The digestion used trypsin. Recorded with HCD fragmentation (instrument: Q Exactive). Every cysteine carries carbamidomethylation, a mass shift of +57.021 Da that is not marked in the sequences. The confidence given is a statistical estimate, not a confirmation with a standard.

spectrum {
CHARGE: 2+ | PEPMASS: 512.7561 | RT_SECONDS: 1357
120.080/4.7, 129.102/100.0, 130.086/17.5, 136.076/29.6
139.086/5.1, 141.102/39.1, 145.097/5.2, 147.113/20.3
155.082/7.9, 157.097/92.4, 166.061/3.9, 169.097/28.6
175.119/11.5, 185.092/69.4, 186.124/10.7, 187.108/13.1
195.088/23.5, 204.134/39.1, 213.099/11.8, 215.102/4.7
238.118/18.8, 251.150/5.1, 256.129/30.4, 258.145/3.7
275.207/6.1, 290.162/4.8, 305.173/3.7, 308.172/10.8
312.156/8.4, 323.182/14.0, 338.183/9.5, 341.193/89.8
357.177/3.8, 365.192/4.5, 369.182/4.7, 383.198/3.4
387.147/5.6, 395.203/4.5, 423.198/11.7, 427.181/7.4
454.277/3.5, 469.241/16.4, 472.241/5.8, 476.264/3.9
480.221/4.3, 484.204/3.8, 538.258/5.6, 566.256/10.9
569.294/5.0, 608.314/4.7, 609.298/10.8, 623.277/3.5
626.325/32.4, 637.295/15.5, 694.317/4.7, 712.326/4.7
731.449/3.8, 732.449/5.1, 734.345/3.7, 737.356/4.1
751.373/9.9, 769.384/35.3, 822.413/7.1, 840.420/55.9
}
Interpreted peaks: 147.113 y1 +K, 204.134 y2 +G, 341.193 y3 +H, 454.277 y4 +I, 626.325 y6 +DG, 769.384 y7 +E[Methyl], 840.420 y8 +A, 469.241 y9++ +P, 185.092 b2 +SP, 256.129 b3 +A, 129.102 y1-H2O, 130.086 y1-NH3, 186.124 y2-H2O, 187.108 y2-NH3, 323.182 y3-H2O, 608.314 y6-H2O, 609.298 y6-NH3, 751.373 y7-H2O, 822.413 y8-H2O, 238.118 b3-H2O, 157.097 a2, 141.102 int. PA-CO, 169.097 int. PA, 195.088 int. HG, 215.102 int. AE[Methyl], 251.150 int. IH, 308.172 int. GIH, 312.156 int. PAE[Methyl], 365.192 int. GIHG, 423.198 int. DGIH, 427.181 int. PAE[Methyl]D, 484.204 int. PAE[Methyl]DG
What it could be:
  SPAE[Methyl]DGIHGK (fairly confident)
Precursor mass error: -0.9 ppm
Bond coverage: 8 of 9
Observed mass: 1023.498 Da